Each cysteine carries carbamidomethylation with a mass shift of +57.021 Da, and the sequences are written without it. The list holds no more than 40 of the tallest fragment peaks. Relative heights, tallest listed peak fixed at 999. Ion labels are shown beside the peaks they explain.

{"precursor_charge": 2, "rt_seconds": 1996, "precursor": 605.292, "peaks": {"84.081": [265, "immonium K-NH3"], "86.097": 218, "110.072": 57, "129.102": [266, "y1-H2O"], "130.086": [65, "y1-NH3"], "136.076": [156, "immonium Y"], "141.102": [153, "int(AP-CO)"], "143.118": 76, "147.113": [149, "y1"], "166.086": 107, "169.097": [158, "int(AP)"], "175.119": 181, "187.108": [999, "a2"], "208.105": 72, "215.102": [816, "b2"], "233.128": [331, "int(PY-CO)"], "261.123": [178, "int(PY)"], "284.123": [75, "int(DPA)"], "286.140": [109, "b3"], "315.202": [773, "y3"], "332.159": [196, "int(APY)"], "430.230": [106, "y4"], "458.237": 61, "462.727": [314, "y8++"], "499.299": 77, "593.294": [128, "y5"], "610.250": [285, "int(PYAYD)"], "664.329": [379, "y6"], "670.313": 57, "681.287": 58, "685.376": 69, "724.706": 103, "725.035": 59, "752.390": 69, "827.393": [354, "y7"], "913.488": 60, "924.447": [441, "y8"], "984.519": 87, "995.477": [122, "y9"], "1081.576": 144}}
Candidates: {"DVAPYAYDPAK": 0.99}
Modifications: none | Molecular formula: C56H80N12O18 | Monoisotopic mass: 1208.5714 Da | Intensity explained: 81% | Backbone bonds with an ion: 8 of 10 | Neutral mass: 1208.569 Da | Order not fixed by the main ion series: D1-V2, P9-A10

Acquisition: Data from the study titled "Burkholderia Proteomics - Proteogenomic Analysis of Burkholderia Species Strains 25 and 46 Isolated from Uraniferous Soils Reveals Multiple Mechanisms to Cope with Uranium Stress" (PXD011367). The biological material was derived from Burkholderia sp. H5.7(2011). Sample details: strain: SRS-46; genome: SAMN08567954; material: cells; treatment: uranyl nitrate; dose: 1000 µM uranium; time: 1 day; medium: 4 M medium with 0.04% yeast extract. Peptides were produced with trypsin as the protease. Recorded on Q Exactive.